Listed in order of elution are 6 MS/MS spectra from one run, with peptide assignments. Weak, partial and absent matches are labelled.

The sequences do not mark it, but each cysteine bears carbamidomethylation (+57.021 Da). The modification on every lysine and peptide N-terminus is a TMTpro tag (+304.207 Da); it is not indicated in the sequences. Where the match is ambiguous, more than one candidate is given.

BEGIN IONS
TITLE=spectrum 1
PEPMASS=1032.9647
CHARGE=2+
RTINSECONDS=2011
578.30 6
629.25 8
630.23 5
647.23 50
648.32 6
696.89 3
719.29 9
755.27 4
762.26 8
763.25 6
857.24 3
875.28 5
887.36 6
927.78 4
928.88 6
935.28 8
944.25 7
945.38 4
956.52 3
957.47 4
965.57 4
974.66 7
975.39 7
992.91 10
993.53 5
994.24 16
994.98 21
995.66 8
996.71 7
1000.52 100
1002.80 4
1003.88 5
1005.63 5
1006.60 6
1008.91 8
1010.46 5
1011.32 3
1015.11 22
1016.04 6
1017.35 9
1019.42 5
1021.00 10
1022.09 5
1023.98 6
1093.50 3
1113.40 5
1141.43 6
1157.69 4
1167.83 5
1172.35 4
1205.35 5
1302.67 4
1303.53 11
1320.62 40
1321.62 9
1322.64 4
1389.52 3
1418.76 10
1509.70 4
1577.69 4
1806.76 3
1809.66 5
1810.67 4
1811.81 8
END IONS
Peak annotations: 578.30 (b(3)), 629.25 (y(5)-18), 647.23 (y(5)), 648.32 (y(5)+i), 762.26 (y(6)), 875.28 (y(7)), 945.38 (b(7)-98), 1023.98 (precursor-18(2+)), 1172.35 (b(8)-18), 1303.53 (b(9)), 1320.62 (y(11)), 1321.62 (y(11)+i), 1389.52 (y(12)-98), 1418.76 (b(10)), 1577.69 (b(12)-98)
Peptide candidates:
1. GSES[+79.9663]PNSFLDQESQR | 0.95

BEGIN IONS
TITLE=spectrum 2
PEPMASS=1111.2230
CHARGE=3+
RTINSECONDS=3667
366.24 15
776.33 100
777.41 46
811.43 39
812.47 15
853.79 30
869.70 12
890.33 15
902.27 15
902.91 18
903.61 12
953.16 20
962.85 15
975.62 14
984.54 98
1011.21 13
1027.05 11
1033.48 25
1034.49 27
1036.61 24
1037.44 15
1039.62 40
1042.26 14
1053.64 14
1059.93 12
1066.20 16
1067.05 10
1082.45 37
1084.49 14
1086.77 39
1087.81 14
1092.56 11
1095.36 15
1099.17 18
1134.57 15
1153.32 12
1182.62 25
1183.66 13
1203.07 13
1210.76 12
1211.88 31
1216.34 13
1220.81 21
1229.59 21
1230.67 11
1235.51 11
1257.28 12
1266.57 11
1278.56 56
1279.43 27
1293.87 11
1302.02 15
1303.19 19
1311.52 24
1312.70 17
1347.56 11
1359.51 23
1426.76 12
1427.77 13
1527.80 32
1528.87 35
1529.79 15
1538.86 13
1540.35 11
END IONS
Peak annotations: 776.33 (b(4)), 777.41 (b(4)+i), 811.43 (y(4)), 812.47 (y(4)+i), 902.91 (y(13)(2+)), 953.16 (y(14)(2+)), 1036.61 (y(7)-98), 1037.44 (y(7)-98+i), 1039.62 (b(16)-18(2+)), 1082.45 (y(17)-98(2+)), 1099.17 (b(17)(2+)), 1134.57 (y(7)), 1182.62 (b(8)), 1183.66 (b(8)+i), 1211.88 (b(20)-98(2+)), 1229.59 (y(19)(2+)), 1235.51 (y(8)), 1266.57 (y(9)-98), 1278.56 (y(20)(2+)), 1347.56 (y(9)-17), 1426.76 (b(10)), 1427.77 (b(10)+i), 1527.80 (b(11)), 1528.87 (b(11)+i)
Peptide candidates:
1. TQNQPPVLEDTPDNIETGS[+79.9663]VCTKV selected as M+1 | 0.75
2. TQNQPPVLEDTPDNIETGSVCT[+79.9663]KV selected as M+1 | 0.10
3. TQNQPPVLEDTPDNIET[+79.9663]GSVCTKV selected as M+1 | 0.05
The doubt is over which residue is modified.

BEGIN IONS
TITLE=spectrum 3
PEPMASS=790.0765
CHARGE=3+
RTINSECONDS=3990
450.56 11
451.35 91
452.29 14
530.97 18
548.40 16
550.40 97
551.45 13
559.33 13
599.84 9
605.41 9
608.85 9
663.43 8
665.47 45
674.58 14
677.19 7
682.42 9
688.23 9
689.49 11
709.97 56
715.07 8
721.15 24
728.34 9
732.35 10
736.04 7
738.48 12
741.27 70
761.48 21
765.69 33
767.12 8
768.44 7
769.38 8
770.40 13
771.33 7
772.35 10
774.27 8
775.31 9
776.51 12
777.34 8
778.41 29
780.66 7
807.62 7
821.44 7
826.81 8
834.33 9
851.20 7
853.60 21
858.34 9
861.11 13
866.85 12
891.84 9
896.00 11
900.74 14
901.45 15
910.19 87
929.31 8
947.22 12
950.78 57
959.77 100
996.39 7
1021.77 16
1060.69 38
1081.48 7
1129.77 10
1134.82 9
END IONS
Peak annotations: 451.35 (y(1)), 452.29 (y(1)+i), 548.40 (b(3)-98), 550.40 (y(2)), 551.45 (y(2)+i), 559.33 (b(2)), 663.43 (y(3)), 665.47 (b(10)-18(2+)), 674.58 (b(10)(2+)), 689.49 (b(12)-98(2+)), 709.97 (b(11)(2+)), 775.31 (b(4)), 778.41 (b(5)-98 or y(4)), 858.34 (b(5)-18), 861.11 (b(15)-98(2+)), 910.19 (b(15)(2+)), 950.78 (y(6) or b(16)-18(2+)), 959.77 (b(16)(2+)), 1021.77 (y(7)), 1060.69 (b(7)), 1134.82 (y(8))
Peptide candidates:
1. SS[+79.9663]SETALSSLAGDDIVK | 0.50
2. SSS[+79.9663]ETALSSLAGDDIVK | 0.30
3. S[+79.9663]SSETALSSLAGDDIVK | 0.15
The doubt is over which residue is modified.

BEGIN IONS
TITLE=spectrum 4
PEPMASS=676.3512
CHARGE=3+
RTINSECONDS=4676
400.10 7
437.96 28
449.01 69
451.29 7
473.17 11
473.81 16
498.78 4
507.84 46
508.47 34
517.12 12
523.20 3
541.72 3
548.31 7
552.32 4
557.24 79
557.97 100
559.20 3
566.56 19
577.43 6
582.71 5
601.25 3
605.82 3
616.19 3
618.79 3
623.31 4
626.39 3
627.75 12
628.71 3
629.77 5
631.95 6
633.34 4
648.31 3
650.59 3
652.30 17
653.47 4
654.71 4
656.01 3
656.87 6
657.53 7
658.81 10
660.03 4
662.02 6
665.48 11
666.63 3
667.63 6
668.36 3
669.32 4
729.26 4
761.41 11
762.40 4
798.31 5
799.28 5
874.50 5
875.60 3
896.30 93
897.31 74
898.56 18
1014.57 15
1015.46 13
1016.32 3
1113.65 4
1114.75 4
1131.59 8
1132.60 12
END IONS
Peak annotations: 437.96 (b(5)(2+)), 449.01 (y(8)(2+)), 517.12 (y(5)-18 or b(7)(2+)), 541.72 (y(10)(2+)), 557.24 (b(8)-18(2+)), 566.56 (b(8)(2+)), 577.43 (y(11)(2+)), 648.31 (b(3)), 761.41 (b(4)), 762.40 (b(4)+i), 798.31 (y(8)-98), 799.28 (y(7)), 874.50 (b(5)), 875.60 (b(5)+i), 896.30 (y(8)), 1014.57 (b(7)-18), 1131.59 (b(8))
Peptide candidates:
1. DLDLLASVPS[+79.9663]PSSVSR | 0.60
2. DLDLLASVPSPSSVS[+79.9663]R | 0.15
3. DLDLLASVPSPSS[+79.9663]VSR | 0.15
4. DLDLLASVPSPS[+79.9663]SVSR | 0.10
The doubt is over which residue is modified.

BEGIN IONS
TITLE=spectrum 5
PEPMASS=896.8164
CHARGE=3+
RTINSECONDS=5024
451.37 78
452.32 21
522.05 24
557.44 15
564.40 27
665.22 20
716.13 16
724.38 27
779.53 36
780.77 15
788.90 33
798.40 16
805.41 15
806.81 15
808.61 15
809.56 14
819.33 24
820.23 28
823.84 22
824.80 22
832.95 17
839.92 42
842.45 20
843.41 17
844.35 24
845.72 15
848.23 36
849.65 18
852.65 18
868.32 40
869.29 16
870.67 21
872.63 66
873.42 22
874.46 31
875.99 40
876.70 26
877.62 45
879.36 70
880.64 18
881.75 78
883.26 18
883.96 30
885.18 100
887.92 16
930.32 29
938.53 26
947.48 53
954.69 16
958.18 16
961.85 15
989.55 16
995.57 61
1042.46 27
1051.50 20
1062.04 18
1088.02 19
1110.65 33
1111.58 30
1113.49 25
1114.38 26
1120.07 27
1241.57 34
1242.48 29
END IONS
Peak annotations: 451.37 (y(1)), 452.32 (y(1)+i), 564.40 (y(2)), 724.38 (y(11)(2+)), 788.90 (y(12)(2+)), 819.33 (b(13)(2+)), 823.84 (y(13)(2+)), 875.99 (b(14)(2+)), 880.64 (y(14)(2+)), 881.75 (y(5)), 938.53 (y(6)), 1042.46 (b(7)), 1051.50 (y(7)), 1110.65 (b(19)-18(2+)), 1113.49 (b(8)), 1241.57 (b(9)), 1242.48 (b(9)+i)
Peptide candidates:
1. SVS[+79.9663]EAALAQPEGLLGTDTLK | 0.80
2. S[+79.9663]VSEAALAQPEGLLGTDTLK | 0.20
The doubt is over which residue is modified.

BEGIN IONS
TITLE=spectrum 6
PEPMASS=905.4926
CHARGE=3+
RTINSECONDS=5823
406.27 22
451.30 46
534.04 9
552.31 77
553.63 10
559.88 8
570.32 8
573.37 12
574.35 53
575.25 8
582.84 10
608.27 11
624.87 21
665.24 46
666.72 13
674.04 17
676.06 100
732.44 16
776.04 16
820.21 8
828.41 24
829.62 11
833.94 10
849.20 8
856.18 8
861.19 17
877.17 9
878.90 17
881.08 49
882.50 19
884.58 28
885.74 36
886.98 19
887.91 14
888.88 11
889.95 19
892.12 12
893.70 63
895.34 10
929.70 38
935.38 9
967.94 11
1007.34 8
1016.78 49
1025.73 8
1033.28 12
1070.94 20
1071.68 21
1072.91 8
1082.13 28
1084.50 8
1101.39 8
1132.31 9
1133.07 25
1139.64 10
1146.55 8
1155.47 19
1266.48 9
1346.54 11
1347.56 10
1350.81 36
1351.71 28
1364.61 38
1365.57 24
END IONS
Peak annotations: 406.27 (b(1)), 451.30 (y(1)), 552.31 (y(2)), 570.32 (y(7)(2+)), 574.35 (b(3)), 575.25 (b(3)+i), 665.24 (y(3)), 674.04 (b(10)-18(2+)), 676.06 (y(9)(2+)), 732.44 (y(10)(2+)), 776.04 (y(11)(2+)), 828.41 (y(4)), 884.58 (b(14)-18(2+)), 893.70 (b(14)(2+)), 929.70 (y(5)), 935.38 (b(6)), 1016.78 (b(16)-18(2+)), 1033.28 (b(17)-98(2+)), 1070.94 (y(16)(2+)), 1082.13 (b(17)(2+)), 1133.07 (b(18)(2+)), 1139.64 (y(7)), 1350.81 (y(9)), 1351.71 (y(9)+i), 1364.61 (b(10)), 1365.57 (b(10)+i)
Peptide candidates:
1. TPAPS[+79.9663]PQTSLPNPITYLTK | 0.98

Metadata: The sample was sourced from Mus musculus. The sample: strain: Collaborative Cross strains (mixed in multiplex); material: kidney; treatment: fasted 6 hours; extract: Fe-NTA phosphopeptide enrichment; multiplexed samples: male and female mice of 58 Collaborative Cross strains plus pooled reference. The sample was digested using Lys-C. How were the ions fragmented? By CID. Fragments were measured at unit resolution, so match them within 0.5 m/z.